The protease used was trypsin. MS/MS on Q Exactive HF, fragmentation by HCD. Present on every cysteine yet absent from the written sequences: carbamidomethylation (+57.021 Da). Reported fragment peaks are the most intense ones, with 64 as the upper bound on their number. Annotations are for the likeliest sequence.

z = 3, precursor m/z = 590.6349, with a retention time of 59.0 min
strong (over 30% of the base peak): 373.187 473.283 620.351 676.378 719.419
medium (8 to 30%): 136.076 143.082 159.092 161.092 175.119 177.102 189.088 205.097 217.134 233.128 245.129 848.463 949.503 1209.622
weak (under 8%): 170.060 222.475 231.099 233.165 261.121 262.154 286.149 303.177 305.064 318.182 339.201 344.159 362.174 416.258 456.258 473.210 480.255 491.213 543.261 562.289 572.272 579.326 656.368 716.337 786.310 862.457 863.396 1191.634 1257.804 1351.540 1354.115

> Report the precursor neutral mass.
With 1.00728 as the proton mass, (m/z − 1.00728) × 3 = 1768.883 Da.

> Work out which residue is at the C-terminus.
That is arginine (R).

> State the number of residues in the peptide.
It contains 15 residues.

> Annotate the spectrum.
175.12,y1
303.18,y2
416.26,y3
473.28,y4
620.35,y5
719.42,y6
848.46,y7
949.50,y8
1209.62,y10
189.09,b2
286.15,y2-NH3
456.26,y4-NH3
543.26,b5-H2O
161.09,a2
177.10,internal FG-CO
205.10,internal FG
217.13,internal PF-CO
231.10,internal TE
233.13,internal PY-CO
245.13,internal PF
261.12,internal PY
318.18,internal FGL
344.16,internal PYT-H2O
362.17,internal PYT
373.19,internal PFQ
491.21,internal PYTE
136.08,imm Y

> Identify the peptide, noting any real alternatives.
STPFQPYTEVFGLQR
Confidence: 99%
Close rivals: none